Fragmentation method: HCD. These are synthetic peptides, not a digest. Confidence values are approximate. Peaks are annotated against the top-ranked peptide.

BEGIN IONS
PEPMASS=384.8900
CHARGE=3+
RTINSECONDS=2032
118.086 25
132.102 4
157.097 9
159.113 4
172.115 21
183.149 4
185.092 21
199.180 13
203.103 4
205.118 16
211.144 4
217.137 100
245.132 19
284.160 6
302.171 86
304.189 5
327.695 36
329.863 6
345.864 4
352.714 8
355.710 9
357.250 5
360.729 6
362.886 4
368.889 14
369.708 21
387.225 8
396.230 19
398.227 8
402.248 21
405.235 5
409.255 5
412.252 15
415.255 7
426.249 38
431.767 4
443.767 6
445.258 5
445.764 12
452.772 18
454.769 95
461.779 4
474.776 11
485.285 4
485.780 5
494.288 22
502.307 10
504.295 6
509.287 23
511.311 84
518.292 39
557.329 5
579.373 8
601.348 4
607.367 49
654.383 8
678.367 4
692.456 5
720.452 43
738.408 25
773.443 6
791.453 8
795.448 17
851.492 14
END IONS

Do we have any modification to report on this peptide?
No, none to report.

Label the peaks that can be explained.
118.086 y1, 157.097 internal PS-CO, 183.149 internal LP-CO, 185.092 internal PS, 205.118 y2, 211.144 internal LP, 217.137 a2, 245.132 b2, 284.160 y3-H2O, 302.171 y3, 369.708 b6++, 398.227 y7++, 415.255 y4, 426.249 b7++, 445.764 y8-H2O++, 454.769 y8++, 474.776 b8++, 502.307 y9-H2O++, 509.287 b9-H2O++, 511.311 y9++, 518.292 b9++, 601.348 b5, 738.408 b6, 795.448 y7, 851.492 b7

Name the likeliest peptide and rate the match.
MIISRHLPSV
Posterior probability: 99%

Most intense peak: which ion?
m/z 217.137 is labelled a2, which refers to the first 2 residues (MI), charge 1+, minus CO.

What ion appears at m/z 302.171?
The annotation at m/z 302.171 is y3, which stands for the last 3 residues (PSV), charge 1+.

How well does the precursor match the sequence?
The calculated m/z is 384.8901, so the error is -0.3 ppm.

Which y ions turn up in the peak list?
y1, y2, y3, y4, y7, y8 and y9.